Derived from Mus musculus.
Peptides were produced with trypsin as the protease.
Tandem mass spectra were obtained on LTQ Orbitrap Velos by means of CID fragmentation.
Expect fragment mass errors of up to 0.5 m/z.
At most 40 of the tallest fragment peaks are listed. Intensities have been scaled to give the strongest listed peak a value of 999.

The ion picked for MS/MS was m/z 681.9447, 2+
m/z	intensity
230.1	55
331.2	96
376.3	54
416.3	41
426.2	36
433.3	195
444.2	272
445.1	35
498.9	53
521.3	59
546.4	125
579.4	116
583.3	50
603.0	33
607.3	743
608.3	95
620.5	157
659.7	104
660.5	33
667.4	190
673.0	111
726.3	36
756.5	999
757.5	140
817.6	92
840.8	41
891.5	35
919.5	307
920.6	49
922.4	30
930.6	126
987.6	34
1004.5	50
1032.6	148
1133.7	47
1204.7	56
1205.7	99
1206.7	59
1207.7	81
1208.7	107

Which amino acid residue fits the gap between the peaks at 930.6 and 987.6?
Difference 57.0, in line with glycine (G) (residue mass 57.0).

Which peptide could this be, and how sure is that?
{"[+229.1629]-TLYPIIGK[+229.1629]": "99%"}

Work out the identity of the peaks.
376.3 y1; 433.3 y2; 546.4 y3; 756.5 y5; 919.5 y6; 1032.6 y7; 331.2 b1; 444.2 b2; 607.3 b3; 817.6 b5; 930.6 b6; 987.6 b7; 426.2 b2-H2O; 579.4 a3; 673.0 p-H2O++; 445.1 b2 13C; 608.3 b3 13C; 757.5 y5 13C; 920.6 y6 13C